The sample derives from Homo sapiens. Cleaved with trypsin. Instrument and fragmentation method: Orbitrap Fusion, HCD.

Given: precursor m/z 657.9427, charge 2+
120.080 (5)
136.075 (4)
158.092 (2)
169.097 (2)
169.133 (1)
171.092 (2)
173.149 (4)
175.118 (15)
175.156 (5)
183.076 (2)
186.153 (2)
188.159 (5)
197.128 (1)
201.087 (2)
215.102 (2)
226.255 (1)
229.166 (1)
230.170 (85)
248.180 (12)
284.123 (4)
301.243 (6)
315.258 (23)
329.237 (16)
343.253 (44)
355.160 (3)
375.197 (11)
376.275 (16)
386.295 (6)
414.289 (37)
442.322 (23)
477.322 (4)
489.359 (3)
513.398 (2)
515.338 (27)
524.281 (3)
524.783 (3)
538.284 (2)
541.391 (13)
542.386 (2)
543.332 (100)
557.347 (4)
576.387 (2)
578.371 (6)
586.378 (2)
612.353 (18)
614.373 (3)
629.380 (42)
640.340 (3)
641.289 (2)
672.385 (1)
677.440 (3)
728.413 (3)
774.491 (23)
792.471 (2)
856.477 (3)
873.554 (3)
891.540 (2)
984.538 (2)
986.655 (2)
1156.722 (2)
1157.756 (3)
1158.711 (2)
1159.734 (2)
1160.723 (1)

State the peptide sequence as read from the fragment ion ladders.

The neutral mass of the precursor (m/z 657.9427, 2+) is 1313.871 Da.

Reading the y ions from the C-terminus, with water plus a proton (19.018) as the start:
y1 376.275: +357.257 = K(+229.16)
y2 477.322: +101.047 = T
y3 578.371: +101.049 = T
y4 677.440: +99.069 = V
y5 774.491: +97.051 = P
y6 873.554: +99.063 = V
The gap from the last y ion to the whole peptide (MH+) is 441.32, which corresponds to a gap consistent with L/I + V, after taking off the terminal +229.16

b ions in order from the N-terminus, measured from a proton (1.007):
b1 329.237: +328.230 = V with the terminal +229.16
b2 442.322: +113.085 = L/I
b3 541.391: +99.069 = V

The assignment is (tmt)-VLVPVTTK(tmt), and calculation gives its mass as 1313.869 Da. These steps cannot tell L from I.

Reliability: 99%
Peak annotations:
| m/z | ion |
|---|---|
| 230.170 | tag ion |
| 301.243 | a1 |
| 329.237 | b1 |
| 376.275 | y1 |
| 442.322 | b2 |
| 477.322 | y2 |
| 513.398 | a3 |
| 541.391 | b3 |
| 578.371 | y3 |
| 677.440 | y4 |
| 774.491 | y5 |
| 873.554 | y6 |